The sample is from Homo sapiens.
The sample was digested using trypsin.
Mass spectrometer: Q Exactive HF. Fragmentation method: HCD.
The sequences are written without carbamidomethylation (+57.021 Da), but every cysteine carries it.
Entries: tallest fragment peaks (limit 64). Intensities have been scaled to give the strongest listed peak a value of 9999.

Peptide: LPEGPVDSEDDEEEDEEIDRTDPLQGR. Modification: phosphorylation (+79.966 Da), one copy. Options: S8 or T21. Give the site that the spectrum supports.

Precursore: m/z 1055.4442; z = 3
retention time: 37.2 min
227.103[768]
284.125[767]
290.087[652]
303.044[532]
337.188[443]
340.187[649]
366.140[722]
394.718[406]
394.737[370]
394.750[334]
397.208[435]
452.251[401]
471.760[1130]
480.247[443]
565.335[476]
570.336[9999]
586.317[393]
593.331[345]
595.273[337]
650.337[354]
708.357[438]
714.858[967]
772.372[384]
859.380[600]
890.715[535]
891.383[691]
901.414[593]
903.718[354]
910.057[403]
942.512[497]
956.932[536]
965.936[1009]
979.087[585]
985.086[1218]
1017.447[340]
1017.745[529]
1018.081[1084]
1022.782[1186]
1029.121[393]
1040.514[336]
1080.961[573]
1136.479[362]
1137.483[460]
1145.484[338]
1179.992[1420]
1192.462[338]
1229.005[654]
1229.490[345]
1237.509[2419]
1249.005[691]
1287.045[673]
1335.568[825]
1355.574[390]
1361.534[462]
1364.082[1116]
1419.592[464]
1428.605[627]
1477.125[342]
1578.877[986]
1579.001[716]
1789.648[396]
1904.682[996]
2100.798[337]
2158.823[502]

Putting the modification on S8 matches y8++ at 471.760, y12++ at 714.858 and y16++ at 965.936; putting it on T21 does not. The modified residue is S8: LPEGPVDS[Phospho]EDDEEEDEEIDRTDPLQGR.

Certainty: almost certain
Identified fragments: 227.103 int(PE), 284.125 int(PEG), 340.187 b3, 397.208 b4, 471.760 y8++, 480.247 int(PEGPV), 565.335 a6, 570.336 y5, 593.331 b6, 595.273 int(PEGPVD), 650.337 y11++, 708.357 b7, 714.858 y12++, 772.372 y13++, 901.414 y15++, 942.512 y8, 956.932 y16-H2O++, 965.936 y16++, 1017.745 y26+++, 1018.081 y26+++ isotope, 1022.782 p-H3PO4+++, 1040.514 y9-NH3, 1080.961 y18++, 1136.479 b11-H3PO4, 1137.483 b11-H3PO4 isotope, 1145.484 y19++, 1179.992 y20-H3PO4++, 1237.509 y21-H3PO4++, 1249.005 b22-H3PO4++, 1287.045 y22-H3PO4++, 1335.568 y23-H3PO4++, 1364.082 y24-H3PO4++, 1428.605 y25-H3PO4++, 1477.125 y26-H3PO4++